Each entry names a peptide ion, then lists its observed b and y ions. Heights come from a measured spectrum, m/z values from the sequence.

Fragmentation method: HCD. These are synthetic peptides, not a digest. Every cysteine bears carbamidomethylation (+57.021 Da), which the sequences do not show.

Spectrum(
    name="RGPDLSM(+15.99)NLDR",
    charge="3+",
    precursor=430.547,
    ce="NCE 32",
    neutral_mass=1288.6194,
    peaks=[
    (175.119, 2000, "y1"),
    (214.130, 500, "b2"),
    (290.146, 1500, "y2"),
    (313.666, 200, "b6²⁺"),
    (403.230, 1400, "y3"),
    (426.210, 10000, "b4"),
    (517.273, 3601, "y4"),
    (539.294, 2800, "b5"),
    (626.326, 1000, "b6"),
    (664.308, 700, "y5"),
    (751.340, 300, "y6"),
    (773.361, 200, "b7"),
    (887.404, 100, "b8")
]
)

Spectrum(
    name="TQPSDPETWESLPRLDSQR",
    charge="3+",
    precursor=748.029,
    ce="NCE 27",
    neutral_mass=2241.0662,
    peaks=[
    (230.114, 2600, "b2"),
    (390.210, 600, "y3"),
    (693.860, 100, "y11²⁺"),
    (744.384, 400, "y12²⁺"),
    (808.905, 100, "y13²⁺"),
    (857.431, 5498, "y14²⁺"),
    (914.945, 700, "y15²⁺"),
    (958.461, 800, "y16²⁺"),
    (1006.987, 10000, "y17²⁺"),
    (1624.760, 100, "b14")
]
)

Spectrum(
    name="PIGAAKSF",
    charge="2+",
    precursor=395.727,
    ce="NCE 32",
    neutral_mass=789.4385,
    peaks=[
    (166.086, 8799, "y1"),
    (211.144, 6099, "b2"),
    (253.118, 5200, "y2"),
    (268.166, 4099, "b3"),
    (313.187, 4299, "b7²⁺"),
    (339.203, 2800, "b4"),
    (381.213, 8398, "y3"),
    (410.240, 1600, "b5"),
    (452.250, 3401, "y4"),
    (523.287, 900, "y5"),
    (580.309, 10000, "y6"),
    (693.393, 4900, "y7")
]
)

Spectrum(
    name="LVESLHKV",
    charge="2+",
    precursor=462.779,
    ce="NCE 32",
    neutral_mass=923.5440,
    peaks=[
    (118.086, 200, "y1"),
    (213.160, 4399, "b2"),
    (246.181, 2100, "y2"),
    (292.182, 100, "y5²⁺"),
    (342.202, 300, "b3"),
    (356.703, 500, "y6²⁺"),
    (383.240, 4099, "y3"),
    (406.237, 1200, "y7²⁺"),
    (429.234, 100, "b4"),
    (496.324, 800, "y4"),
    (583.356, 3000, "y5"),
    (712.399, 10000, "y6"),
    (811.467, 3201, "y7")
]
)

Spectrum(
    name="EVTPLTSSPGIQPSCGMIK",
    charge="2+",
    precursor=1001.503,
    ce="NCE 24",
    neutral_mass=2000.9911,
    peaks=[
    (147.113, 400, "y1"),
    (229.118, 400, "b2"),
    (260.197, 400, "y2"),
    (330.166, 400, "b3"),
    (540.303, 400, "b5"),
    (594.299, 400, "y11²⁺"),
    (641.350, 600, "b6"),
    (728.383, 400, "b7"),
    (731.855, 200, "y14²⁺"),
    (792.374, 3999, "y7"),
    (815.415, 800, "b8"),
    (836.923, 10000, "y16²⁺"),
    (887.447, 3401, "y17²⁺"),
    (920.433, 1801, "y8"),
    (969.489, 400, "b10"),
    (1082.573, 600, "b11"),
    (1090.538, 600, "y10"),
    (1187.591, 6602, "y11"),
    (1210.631, 800, "b12"),
    (1274.623, 1801, "y12"),
    (1361.655, 1801, "y13"),
    (1462.703, 1400, "y14"),
    (1554.747, 800, "b15"),
    (1575.787, 400, "y15"),
    (1672.840, 1000, "y16")
]
)

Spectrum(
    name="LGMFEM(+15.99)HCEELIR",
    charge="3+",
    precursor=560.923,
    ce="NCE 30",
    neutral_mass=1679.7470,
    peaks=[
    (171.113, 1899, "b2"),
    (175.119, 2000, "y1"),
    (288.203, 600, "y2"),
    (302.153, 300, "b3"),
    (401.287, 700, "y3"),
    (478.735, 1300, "y7²⁺"),
    (530.330, 800, "y4"),
    (552.252, 1400, "y8²⁺"),
    (616.774, 1700, "y9²⁺"),
    (659.372, 500, "y5"),
    (690.308, 5400, "y10²⁺"),
    (755.828, 3201, "y11²⁺"),
    (784.339, 10000, "y12²⁺"),
    (819.403, 2000, "y6"),
    (956.462, 2000, "y7"),
    (1103.497, 300, "y8")
]
)

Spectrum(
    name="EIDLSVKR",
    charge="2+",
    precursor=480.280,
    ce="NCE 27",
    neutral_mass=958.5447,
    peaks=[
    (175.119, 2000, "y1"),
    (243.134, 2000, "b2"),
    (245.161, 300, "y4²⁺"),
    (301.703, 3401, "y5²⁺"),
    (303.214, 1700, "y2"),
    (358.161, 1700, "b3"),
    (359.216, 5000, "y6²⁺"),
    (402.282, 2100, "y3"),
    (415.758, 2500, "y7²⁺"),
    (489.314, 8999, "y4"),
    (602.398, 3101, "y5"),
    (717.425, 10000, "y6"),
    (830.509, 200, "y7")
]
)

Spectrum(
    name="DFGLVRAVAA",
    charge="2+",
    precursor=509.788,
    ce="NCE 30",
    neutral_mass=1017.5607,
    peaks=[
    (161.092, 2700, "y2"),
    (263.103, 3000, "b2"),
    (320.124, 3501, "b3"),
    (344.692, 300, "b6²⁺"),
    (380.211, 400, "b7²⁺"),
    (433.208, 500, "b4"),
    (487.299, 1200, "y5"),
    (586.367, 4700, "y6"),
    (688.378, 300, "b6"),
    (699.451, 1100, "y7"),
    (756.473, 10000, "y8"),
    (759.415, 1400, "b7"),
    (858.483, 2300, "b8"),
    (929.520, 500, "b9")
]
)